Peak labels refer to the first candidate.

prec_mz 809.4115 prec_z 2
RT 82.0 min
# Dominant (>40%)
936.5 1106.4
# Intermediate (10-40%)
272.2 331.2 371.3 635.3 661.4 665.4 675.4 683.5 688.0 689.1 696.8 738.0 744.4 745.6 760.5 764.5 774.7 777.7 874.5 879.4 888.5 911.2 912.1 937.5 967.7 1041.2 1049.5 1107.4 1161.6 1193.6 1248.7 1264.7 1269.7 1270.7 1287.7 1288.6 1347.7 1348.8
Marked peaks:
- 331.2: y3
- 661.4: y6
- 760.5: y7
- 874.5: y8
- 1161.6: y10
- 745.6: y14^2
- 744.4: b8
- 1287.7: b13
- 1269.7: b13-H2O
- 1270.7: b13-NH3
- 1288.6: b13 13C
Sequences that fit:
  GALGGTC[Propionamide]LNVGC[Carbamidomethyl]IPSK | tentative, 40%
Observed mass: 1616.808 Da

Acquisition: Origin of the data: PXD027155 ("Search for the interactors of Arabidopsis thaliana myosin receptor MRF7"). In terms of species, the sample is from Arabidopsis thaliana. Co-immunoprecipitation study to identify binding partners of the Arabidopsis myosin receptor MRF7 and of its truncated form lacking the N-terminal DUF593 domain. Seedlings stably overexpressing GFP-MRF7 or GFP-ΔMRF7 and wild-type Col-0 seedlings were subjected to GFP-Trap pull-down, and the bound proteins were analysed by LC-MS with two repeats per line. The sample: strain: Col-0; material: whole seedlings; genotype: overexpression of GFP-ΔMRF7 (lacking DUF593); treatment: GFP-Trap pull-down; time: 2 weeks; medium: half-strength MS agar; extract: GFP-Trap co-immunoprecipitate, in-gel trypsin digest. Protease for the digest: trypsin. Acquired on LTQ Orbitrap Velos with CID. The fragment scans are low resolution (about ±0.5 m/z).